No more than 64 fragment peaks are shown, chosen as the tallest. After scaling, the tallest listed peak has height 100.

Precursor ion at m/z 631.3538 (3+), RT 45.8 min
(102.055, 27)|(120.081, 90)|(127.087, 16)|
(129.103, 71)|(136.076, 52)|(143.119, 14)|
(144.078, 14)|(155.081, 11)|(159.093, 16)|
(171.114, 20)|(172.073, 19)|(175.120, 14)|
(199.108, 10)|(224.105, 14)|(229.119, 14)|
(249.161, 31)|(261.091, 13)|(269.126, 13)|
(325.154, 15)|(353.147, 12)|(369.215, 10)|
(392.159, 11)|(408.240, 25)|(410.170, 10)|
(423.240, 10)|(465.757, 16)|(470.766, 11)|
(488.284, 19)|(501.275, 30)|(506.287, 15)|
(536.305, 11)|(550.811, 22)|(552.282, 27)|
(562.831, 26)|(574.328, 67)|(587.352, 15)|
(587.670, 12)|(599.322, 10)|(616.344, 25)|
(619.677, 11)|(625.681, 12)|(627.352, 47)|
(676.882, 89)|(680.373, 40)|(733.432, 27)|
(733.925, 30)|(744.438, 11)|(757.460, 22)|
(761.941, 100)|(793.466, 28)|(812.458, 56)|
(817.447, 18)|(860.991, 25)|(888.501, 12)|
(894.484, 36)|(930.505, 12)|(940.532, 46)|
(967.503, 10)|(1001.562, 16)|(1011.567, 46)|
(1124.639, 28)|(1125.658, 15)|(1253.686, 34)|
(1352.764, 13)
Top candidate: NGPTGLVELAFLKEFTR
Reliability: fairly confident, 90%
PTMs: none
Chemical formula: C87H138N22O25
Calculated monoisotopic mass: 1891.0203 Da
Precursor mass error: +10.1 ppm
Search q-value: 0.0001
Precursor neutral mass: 1891.040 Da
Residues whose order the peaks leave open: N1-G2, F15-T16
Annotation:
(102.055, 27) = imm(E)|(120.081, 90) = imm(F)|(127.087, 16) = internal GP-CO|
(129.103, 71) = ?|(136.076, 52) = ?|(143.119, 14) = internal GL-CO|
(144.078, 14) = a2+|(155.081, 11) = internal GP|(159.093, 16) = ?|
(171.114, 20) = internal GL|(172.073, 19) = b2+|(175.120, 14) = y1+|
(199.108, 10) = internal PT|(224.105, 14) = ?|(229.119, 14) = internal VE|
(249.161, 31) = ?|(261.091, 13) = ?|(269.126, 13) = b3+|
(325.154, 15) = ?|(353.147, 12) = b4-NH3+|(369.215, 10) = internal PTGL|
(392.159, 11) = ?|(408.240, 25) = ?|(410.170, 10) = b5-NH3+|
(423.240, 10) = y3+|(465.757, 16) = ?|(470.766, 11) = y7++|
(488.284, 19) = ?|(501.275, 30) = ?|(506.287, 15) = y8++|
(536.305, 11) = ?|(550.811, 22) = ?|(552.282, 27) = y4+|
(562.831, 26) = y9++|(574.328, 67) = y15+++|(587.352, 15) = ?|
(587.670, 12) = ?|(599.322, 10) = ?|(616.344, 25) = ?|
(619.677, 11) = ?|(625.681, 12) = prec-NH3+++|(627.352, 47) = y10++|
(676.882, 89) = y11++|(680.373, 40) = y5+|(733.432, 27) = y12++|
(733.925, 30) = ?|(744.438, 11) = ?|(757.460, 22) = ?|
(761.941, 100) = y13++|(793.466, 28) = y6+|(812.458, 56) = y14++|
(817.447, 18) = ?|(860.991, 25) = y15++|(888.501, 12) = ?|
(894.484, 36) = ?|(930.505, 12) = ?|(940.532, 46) = y7+|
(967.503, 10) = ?|(1001.562, 16) = ?|(1011.567, 46) = y8+|
(1124.639, 28) = y9+|(1125.658, 15) = ?|(1253.686, 34) = y10+|
(1352.764, 13) = y11+

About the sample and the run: Species sampled: Desulfofundulus sp. TPOSR. Experimental condition: strain: TPOSR (DSM 110707); genome: GCF_011393055.1; material: cells; treatment: lactate (20 mM) as electron donor; time: mid-exponential phase. The proteins underwent trypsin digestion. The peptide ions were fragmented by HCD; the mass spectrometer was Orbitrap Exploris 480.